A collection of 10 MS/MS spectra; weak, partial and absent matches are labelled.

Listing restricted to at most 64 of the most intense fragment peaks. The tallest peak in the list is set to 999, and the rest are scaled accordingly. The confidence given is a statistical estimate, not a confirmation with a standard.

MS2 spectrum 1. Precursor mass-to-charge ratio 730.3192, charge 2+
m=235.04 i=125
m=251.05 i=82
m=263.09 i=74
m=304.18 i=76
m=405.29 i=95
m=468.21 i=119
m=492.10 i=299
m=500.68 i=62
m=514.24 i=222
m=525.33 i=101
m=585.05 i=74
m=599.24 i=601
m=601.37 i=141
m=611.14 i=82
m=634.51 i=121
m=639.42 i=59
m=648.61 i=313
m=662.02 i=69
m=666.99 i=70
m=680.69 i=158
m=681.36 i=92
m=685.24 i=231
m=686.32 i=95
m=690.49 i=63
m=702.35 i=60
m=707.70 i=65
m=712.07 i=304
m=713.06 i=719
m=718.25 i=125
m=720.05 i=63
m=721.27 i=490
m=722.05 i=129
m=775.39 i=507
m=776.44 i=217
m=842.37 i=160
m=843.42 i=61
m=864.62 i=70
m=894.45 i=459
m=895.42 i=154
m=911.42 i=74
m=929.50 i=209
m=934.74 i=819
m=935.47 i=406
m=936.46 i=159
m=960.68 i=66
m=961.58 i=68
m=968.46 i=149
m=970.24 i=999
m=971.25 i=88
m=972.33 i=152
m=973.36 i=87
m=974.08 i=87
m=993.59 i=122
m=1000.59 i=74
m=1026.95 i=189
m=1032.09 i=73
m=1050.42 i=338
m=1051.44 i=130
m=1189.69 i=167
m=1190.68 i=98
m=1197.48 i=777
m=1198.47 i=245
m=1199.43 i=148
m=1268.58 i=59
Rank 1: VYFDC[+57.0215]PWSGSNK
Posterior probability: 0.99
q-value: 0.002 | Precursor neutral mass: 1458.624 Da
Fragment assignments:
ion	m/z
y4	405.29
y5	492.10
y7	775.39
y8	935.47
y8(2+)	468.21
y9	1050.42
y10	1197.48
y10(2+)	599.24
y11(2+)	680.69
b2	263.09
b4	525.33
b5	685.24
b7	968.46
a2	235.04
precursor-H2O(2+)	721.27
b5 isotope	686.32
y7 isotope	776.44
y8 isotope	936.46
y9 isotope	1051.44
y10 isotope	1198.47

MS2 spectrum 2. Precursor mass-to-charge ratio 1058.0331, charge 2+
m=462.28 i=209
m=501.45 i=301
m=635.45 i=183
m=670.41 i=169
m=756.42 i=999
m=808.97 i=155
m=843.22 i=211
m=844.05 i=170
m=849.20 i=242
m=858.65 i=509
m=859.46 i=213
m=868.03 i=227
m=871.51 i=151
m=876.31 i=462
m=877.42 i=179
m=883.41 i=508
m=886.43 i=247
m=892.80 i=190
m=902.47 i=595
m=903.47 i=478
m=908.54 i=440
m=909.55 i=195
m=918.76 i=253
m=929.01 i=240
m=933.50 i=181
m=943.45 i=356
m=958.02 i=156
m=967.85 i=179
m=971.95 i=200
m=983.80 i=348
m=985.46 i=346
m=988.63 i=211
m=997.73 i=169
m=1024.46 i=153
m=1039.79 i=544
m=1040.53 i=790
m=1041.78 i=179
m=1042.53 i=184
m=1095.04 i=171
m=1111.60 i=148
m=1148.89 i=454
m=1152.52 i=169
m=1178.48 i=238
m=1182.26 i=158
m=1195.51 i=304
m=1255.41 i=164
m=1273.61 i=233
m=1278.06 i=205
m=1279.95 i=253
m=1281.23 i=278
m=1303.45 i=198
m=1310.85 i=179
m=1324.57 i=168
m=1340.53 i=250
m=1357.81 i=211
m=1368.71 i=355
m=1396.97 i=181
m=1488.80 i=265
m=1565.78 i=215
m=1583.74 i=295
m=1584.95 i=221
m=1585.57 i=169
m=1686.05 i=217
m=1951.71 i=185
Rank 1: TVLAM[+15.9949]PENGIGLFPDIGFAH
Posterior probability: 0.75
Precursor neutral mass: 2114.052 Da
Fragment assignments:
ion	m/z
y7	756.42
y13	1357.81
y15	1583.74
y18(2+)	958.02
b10	1042.53
y15-H2O	1565.78
b10-H2O	1024.46
b12-NH3	1195.51

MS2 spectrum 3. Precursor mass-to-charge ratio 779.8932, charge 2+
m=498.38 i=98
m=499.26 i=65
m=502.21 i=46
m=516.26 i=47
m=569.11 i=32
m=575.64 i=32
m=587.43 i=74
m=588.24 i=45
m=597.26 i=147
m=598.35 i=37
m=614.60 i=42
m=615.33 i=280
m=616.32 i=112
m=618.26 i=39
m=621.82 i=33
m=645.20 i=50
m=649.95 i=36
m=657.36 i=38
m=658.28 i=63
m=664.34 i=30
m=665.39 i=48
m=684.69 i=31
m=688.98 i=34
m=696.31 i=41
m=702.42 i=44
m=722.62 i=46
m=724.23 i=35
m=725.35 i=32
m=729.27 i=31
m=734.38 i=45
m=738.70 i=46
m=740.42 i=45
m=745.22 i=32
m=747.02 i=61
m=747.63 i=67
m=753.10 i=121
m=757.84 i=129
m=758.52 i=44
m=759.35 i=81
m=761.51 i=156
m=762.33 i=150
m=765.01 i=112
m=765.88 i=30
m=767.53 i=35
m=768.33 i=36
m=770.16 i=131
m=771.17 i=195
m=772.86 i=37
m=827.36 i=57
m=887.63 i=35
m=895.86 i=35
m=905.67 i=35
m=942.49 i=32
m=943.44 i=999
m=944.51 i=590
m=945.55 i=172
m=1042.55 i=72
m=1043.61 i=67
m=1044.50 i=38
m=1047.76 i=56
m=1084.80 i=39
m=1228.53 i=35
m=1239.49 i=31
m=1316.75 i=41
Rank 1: EISDAVPVEEVAGSR as its M+1 isotope
Posterior probability: 0.99
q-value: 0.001 | Precursor neutral mass: 1557.772 Da (M+1 peak)
Fragment assignments:
ion	m/z
y6	618.26
y9	943.44
y10	1042.55
y12	1228.53
y13(2+)	658.28
b5	516.26
b6	615.33
y7-H2O	729.27
b6-H2O	597.26
precursor-H2O(2+)	770.16
precursor-NH3(2+)	771.17
b6-H2O isotope	598.35
b6 isotope	616.32
y9 isotope	944.51

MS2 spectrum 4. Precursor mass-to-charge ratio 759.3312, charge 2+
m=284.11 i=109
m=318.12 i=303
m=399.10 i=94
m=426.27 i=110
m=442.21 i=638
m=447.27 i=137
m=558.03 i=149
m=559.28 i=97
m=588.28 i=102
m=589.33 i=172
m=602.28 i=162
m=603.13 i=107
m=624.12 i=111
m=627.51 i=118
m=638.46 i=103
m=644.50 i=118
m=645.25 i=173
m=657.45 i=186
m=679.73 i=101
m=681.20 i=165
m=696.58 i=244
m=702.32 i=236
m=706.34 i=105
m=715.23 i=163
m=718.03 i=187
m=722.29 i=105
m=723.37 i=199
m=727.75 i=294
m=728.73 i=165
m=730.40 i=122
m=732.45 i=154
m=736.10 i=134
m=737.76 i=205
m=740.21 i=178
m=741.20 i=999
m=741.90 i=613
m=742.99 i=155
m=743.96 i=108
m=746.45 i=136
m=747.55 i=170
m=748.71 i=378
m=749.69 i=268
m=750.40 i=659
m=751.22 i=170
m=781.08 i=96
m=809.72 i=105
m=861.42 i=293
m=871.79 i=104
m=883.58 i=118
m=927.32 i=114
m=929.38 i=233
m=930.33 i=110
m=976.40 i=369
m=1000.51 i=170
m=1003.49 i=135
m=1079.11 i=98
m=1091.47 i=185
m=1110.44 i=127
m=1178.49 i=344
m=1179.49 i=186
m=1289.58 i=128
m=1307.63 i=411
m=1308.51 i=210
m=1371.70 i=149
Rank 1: PLESDDMQYTYR
Posterior probability: 0.99
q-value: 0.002 | Precursor neutral mass: 1516.648 Da
Fragment assignments:
ion	m/z
y4	602.28
y5	730.40
y6	861.42
y7	976.40
y8	1091.47
y9	1178.49
y10	1307.63
y10-H2O	1289.58
precursor-H2O(2+)	750.40
y9 isotope	1179.49
y10 isotope	1308.51

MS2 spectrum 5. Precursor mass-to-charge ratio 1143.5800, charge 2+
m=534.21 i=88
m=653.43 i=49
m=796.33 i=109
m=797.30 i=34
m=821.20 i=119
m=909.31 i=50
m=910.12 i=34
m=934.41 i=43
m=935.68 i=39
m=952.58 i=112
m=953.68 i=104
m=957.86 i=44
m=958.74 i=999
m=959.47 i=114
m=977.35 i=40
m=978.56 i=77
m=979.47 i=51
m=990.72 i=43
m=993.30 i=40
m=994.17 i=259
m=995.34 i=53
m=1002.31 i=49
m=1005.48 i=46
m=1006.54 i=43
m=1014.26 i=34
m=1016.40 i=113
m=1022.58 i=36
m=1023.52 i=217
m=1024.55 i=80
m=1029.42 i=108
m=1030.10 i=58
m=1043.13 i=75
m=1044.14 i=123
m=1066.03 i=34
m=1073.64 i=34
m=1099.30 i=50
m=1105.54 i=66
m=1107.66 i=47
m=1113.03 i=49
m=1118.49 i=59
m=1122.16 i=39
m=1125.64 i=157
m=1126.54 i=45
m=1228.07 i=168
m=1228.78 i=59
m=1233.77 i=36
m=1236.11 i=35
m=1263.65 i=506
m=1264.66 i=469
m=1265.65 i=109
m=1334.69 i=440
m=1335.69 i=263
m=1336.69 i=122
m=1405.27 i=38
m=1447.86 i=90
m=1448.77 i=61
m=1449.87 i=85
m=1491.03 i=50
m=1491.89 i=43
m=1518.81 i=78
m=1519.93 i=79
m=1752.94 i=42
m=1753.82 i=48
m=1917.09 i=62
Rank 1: EVAAPN[+0.9840]GQAIAPGSILYVAAC[+57.0215]GR
Posterior probability: 0.85
Competing matches: EVAAPNGQ[+0.9840]AIAPGSILYVAAC[+57.0215]GR 0.10
Positional isomers that this scan does not fully resolve.
Precursor neutral mass: 2285.145 Da
Fragment assignments (best match):
ion	m/z
y5	534.21
y7	796.33
y9	1022.58
y12	1263.65
y13	1334.69
y14	1447.86
y15	1518.81
y19(2+)	958.74
y20(2+)	994.17
y21(2+)	1029.42
b10	952.58
b11	1023.52
b18	1752.94
b10-H2O	934.41
y7 isotope	797.30
b11 isotope	1024.55
y13 isotope	1335.69
y14 isotope	1448.77
y15 isotope	1519.93
b18 isotope	1753.82

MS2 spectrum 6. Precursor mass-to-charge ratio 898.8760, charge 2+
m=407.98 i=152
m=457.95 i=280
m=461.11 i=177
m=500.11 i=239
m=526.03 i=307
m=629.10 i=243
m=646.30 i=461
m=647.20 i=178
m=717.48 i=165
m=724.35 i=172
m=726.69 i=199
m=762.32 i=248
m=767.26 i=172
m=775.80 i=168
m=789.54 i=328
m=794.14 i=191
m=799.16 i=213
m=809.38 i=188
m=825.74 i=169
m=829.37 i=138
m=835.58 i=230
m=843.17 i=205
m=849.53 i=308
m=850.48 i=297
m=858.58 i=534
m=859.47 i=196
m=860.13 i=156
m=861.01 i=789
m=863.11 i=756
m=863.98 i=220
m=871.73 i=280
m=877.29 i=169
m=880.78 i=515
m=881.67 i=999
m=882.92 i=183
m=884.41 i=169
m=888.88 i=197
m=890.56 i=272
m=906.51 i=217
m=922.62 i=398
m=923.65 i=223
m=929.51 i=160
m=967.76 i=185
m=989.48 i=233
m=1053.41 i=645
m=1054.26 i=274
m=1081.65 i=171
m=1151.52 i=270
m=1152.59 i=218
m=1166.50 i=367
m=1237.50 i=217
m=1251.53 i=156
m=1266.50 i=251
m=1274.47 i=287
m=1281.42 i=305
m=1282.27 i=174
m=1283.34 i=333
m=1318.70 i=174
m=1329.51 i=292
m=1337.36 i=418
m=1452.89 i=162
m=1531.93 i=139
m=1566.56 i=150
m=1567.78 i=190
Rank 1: ISEGEDLMM[+15.9949]ENADNGR
Posterior probability: 0.55
Competing matches: ISEGEDLM[+15.9949]MENADNGR 0.45
Positional isomers that this scan does not fully resolve.
Precursor neutral mass: 1795.737 Da
Fragment assignments (best match):
ion	m/z
y4	461.11
y6	646.30
y8	922.62
y9	1053.41
y10	1166.50
y11	1281.42
b10	1151.52
a11	1237.50
y6 isotope	647.20
y8 isotope	923.65
y9 isotope	1054.26
b10 isotope	1152.59
y11 isotope	1282.27

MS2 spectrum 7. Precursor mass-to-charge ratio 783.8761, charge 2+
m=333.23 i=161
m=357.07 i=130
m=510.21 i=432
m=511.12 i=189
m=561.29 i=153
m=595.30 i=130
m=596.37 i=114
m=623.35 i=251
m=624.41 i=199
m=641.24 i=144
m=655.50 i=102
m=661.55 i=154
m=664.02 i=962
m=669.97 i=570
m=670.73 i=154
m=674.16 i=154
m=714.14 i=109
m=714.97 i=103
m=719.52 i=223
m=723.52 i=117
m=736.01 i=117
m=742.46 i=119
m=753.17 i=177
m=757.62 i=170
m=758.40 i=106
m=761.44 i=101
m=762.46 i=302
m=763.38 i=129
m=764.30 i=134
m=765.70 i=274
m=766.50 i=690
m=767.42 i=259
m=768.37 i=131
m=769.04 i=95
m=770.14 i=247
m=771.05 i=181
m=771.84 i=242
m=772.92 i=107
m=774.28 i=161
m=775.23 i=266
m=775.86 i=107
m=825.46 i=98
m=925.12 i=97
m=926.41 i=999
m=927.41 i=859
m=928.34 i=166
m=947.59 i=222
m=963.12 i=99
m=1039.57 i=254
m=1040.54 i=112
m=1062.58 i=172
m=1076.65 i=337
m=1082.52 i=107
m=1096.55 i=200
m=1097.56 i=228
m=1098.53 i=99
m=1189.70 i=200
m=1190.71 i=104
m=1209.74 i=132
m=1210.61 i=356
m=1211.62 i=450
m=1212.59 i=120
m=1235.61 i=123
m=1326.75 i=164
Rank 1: EVQNGIFW[+31.9898]EVEGK
Posterior probability: 0.90
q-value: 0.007 | Precursor neutral mass: 1565.738 Da
Fragment assignments:
ion	m/z
y3	333.23
y5	561.29
y7	926.41
y8	1039.57
y9	1096.55
y10	1210.61
y11(2+)	669.97
y12(2+)	719.52
b3	357.07
b6	641.24
b5-H2O	510.21
b6-H2O	623.35
precursor-H2O(2+)	775.23
b5-H2O isotope	511.12
y8 isotope	1040.54

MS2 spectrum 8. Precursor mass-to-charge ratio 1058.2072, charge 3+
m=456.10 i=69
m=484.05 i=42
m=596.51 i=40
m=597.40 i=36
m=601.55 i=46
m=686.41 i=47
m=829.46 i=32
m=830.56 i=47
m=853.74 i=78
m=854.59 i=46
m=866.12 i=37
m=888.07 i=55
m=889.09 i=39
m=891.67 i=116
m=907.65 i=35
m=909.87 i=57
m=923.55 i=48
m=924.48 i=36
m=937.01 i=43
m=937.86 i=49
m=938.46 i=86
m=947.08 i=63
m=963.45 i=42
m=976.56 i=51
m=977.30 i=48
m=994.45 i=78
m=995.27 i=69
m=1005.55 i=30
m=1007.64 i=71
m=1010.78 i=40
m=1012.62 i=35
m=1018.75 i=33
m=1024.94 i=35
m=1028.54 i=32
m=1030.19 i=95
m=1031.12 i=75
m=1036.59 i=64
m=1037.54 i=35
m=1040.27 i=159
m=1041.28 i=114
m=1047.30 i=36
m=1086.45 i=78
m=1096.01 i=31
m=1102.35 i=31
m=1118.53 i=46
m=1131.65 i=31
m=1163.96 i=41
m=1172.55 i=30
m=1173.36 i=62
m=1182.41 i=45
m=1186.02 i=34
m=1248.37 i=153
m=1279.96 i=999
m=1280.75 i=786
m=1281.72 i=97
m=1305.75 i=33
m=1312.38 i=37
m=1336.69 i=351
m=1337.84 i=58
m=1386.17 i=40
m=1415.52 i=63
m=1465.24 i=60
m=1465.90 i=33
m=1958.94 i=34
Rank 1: QDTGVLPVQM[+15.9949]VDPTEGNLVWFLDKPAASK as its M+1 isotope
Posterior probability: 0.75
Competing matches: QDTGVLPVQM[+15.9949]VDPTEGN[+0.9840]LVWFLDKPAASK 0.10
Either deamidation, or the instrument picked a heavier isotope.
Precursor neutral mass: 3171.600 Da (M+1 peak)
Fragment assignments (best match):
ion	m/z
y6	601.55
y8	829.46
y9	976.56
y17(2+)	937.01
y18(2+)	994.45
y23(2+)	1279.96
y24(2+)	1336.69
b9	938.46
b19(2+)	1005.55
b18-H2O(2+)	947.08

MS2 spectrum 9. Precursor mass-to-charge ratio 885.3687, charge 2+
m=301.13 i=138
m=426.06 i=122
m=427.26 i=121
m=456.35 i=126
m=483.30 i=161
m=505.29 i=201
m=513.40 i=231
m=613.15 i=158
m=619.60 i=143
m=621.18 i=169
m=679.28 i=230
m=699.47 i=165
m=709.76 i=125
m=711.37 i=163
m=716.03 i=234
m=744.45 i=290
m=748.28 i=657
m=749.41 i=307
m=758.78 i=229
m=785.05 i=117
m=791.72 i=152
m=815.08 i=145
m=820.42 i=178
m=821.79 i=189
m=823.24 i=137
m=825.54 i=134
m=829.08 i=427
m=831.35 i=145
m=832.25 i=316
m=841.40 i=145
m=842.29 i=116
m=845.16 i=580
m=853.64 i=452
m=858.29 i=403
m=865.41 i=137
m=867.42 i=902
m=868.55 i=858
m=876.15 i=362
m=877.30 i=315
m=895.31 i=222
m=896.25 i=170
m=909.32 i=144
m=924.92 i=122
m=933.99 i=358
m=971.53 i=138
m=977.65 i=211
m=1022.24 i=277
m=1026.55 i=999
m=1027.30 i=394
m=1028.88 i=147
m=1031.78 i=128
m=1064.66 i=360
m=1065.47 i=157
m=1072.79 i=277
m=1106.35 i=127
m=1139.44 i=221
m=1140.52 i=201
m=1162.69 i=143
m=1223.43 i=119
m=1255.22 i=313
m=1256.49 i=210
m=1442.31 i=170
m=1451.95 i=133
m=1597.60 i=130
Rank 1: ISEGEDLMM[+15.9949]ENADSGR
Posterior probability: 0.98
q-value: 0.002 | Precursor neutral mass: 1768.723 Da
Fragment assignments:
ion	m/z
y5	505.29
y7	748.28
y8	895.31
y9	1026.55
y10	1139.44
y15(2+)	829.08
b7	744.45
b9	1022.24
y3-H2O	301.13
b6-H2O	613.15
precursor-H2O(2+)	876.15
y7 isotope	749.41
y10 isotope	1140.52

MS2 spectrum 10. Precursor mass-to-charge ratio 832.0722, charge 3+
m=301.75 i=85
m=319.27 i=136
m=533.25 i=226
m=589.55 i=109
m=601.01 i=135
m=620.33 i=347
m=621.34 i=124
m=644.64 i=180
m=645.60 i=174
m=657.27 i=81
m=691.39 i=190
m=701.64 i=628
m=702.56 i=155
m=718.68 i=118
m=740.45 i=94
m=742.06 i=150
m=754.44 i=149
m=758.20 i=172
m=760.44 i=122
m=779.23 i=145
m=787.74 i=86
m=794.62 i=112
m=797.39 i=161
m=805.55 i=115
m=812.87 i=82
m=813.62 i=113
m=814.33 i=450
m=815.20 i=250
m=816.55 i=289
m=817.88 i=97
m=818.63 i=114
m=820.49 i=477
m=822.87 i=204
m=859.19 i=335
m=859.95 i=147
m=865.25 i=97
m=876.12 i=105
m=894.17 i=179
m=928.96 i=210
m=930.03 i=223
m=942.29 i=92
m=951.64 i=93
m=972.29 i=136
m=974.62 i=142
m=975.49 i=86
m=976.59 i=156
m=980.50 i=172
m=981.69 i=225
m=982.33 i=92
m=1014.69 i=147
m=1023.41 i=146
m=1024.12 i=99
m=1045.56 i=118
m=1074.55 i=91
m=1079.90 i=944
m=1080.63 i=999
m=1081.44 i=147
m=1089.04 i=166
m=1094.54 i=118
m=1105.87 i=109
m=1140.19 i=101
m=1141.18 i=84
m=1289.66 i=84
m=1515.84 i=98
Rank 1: SEGGFDPNAVATAAILDSSASTIN[+0.9840]GK
Posterior probability: 0.70
Precursor neutral mass: 2493.195 Da
Fragment assignments:
ion	m/z
y3	319.27
y5	533.25
y6	620.33
y7	691.39
y9	865.25
y10	980.50
y20(2+)	951.64
b10	974.62
b11	1045.56
b15(2+)	701.64
b16(2+)	758.20
b18(2+)	859.19
b21(2+)	981.69
y8-H2O	760.44
b20-H2O(2+)	928.96
b23-H2O(2+)	1079.90
y6 isotope	621.34
b10 isotope	975.49

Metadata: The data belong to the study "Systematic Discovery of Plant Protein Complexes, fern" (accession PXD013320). The biological source of the sample is Ceratopteris richardii. Peptides were produced with trypsin as the protease. Data were collected on Orbitrap Fusion. Low-resolution MS/MS; allow 0.5 m/z on fragment masses.